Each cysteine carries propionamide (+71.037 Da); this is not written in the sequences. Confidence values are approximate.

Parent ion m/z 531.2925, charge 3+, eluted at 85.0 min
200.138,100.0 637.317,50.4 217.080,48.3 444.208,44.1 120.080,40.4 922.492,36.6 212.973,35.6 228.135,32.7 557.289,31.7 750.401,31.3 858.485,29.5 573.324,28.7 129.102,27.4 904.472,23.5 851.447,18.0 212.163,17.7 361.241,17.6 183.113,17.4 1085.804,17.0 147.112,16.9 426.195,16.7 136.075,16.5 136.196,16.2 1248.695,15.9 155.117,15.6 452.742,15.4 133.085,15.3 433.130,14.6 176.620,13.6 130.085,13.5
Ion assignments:
147.112	y1
361.241	y3
637.317	y5
750.401	y6
851.447	y7
922.492	y8
228.135	b2
444.208	b4
557.289	b5
129.102	y1-H2O
130.085	y1-NH3
573.324	y5-CH4SO
858.485	y8-CH4SO
904.472	y8-H2O
452.742	y8-H2O++
426.195	b4-H2O
200.138	a2
217.080	int SE
Suggested sequence: NLSEIIATIM[Oxidation]ETLK (confidence 99%)
PTMs: oxidation on M10
Theoretical neutral mass: 1590.8539 Da
Explained intensity: 71%
Bond coverage: 9 of 13
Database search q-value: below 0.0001
From protein: Gluconokinase (IDNK, A0A3Q1M873)
Protein positions: 220-233
Protein's organism: Bos taurus
Measured neutral mass: 1590.856 Da

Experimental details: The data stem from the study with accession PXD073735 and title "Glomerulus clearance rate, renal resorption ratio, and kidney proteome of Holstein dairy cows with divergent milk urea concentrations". Species of origin: Bos taurus. Conditions of this sample: strain: German Holstein; material: kidney cortex and medulla; medium: total mixed ration, 15% crude protein. Cleavage enzyme: trypsin. Mass spectrometer used: Q Exactive HF.